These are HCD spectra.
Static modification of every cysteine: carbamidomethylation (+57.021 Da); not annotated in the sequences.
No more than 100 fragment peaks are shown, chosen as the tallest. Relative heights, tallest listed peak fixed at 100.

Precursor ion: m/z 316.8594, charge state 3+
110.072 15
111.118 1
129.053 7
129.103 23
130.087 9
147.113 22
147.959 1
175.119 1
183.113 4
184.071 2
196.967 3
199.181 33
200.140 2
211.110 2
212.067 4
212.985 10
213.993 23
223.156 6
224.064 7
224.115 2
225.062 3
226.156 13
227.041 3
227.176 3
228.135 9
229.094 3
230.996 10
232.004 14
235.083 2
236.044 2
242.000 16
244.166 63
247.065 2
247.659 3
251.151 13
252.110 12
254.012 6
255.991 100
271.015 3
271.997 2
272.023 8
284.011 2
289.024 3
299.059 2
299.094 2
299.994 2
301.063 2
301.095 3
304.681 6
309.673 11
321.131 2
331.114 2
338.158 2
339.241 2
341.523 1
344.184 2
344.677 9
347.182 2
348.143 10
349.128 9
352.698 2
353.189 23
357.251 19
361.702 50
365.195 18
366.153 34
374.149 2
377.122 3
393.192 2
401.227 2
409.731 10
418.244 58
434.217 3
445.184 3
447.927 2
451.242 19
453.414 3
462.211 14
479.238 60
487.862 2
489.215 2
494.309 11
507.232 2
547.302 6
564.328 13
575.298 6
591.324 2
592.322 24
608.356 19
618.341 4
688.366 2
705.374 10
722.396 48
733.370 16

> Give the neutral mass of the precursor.
Using (m/z − 1.00728) × 3, the mass is 947.556 Da.

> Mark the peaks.
110.072 = immonium H; 129.103 = y1-H2O; 130.087 = y1-NH3; 147.113 = y1; 199.181 = a2; 200.140 = internal IN-CO; 223.156 = internal HL-CO; 224.115 = internal NH-CO; 226.156 = y2-H2O; 227.176 = b2; 228.135 = internal IN; 229.094 = internal NN; 244.166 = y2; 247.659 = y4++; 251.151 = internal HL; 252.110 = internal NH; 304.681 = y5++; 339.241 = y3-H2O; 353.189 = y6-NH3++; 357.251 = y3; 361.702 = y6++; 365.195 = internal NHL; 366.153 = internal NNH; 409.731 = y7-NH3++; 418.244 = y7++; 479.238 = internal INNH; 494.309 = y4; 564.328 = a5; 575.298 = b5-NH3; 591.324 = y5-NH3; 592.322 = b5; 608.356 = y5; 705.374 = y6-NH3; 722.396 = y6

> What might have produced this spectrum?
* IINNHLPK, 0.99

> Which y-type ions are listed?
y1, y2, y3, y4, y5, y6 and y7.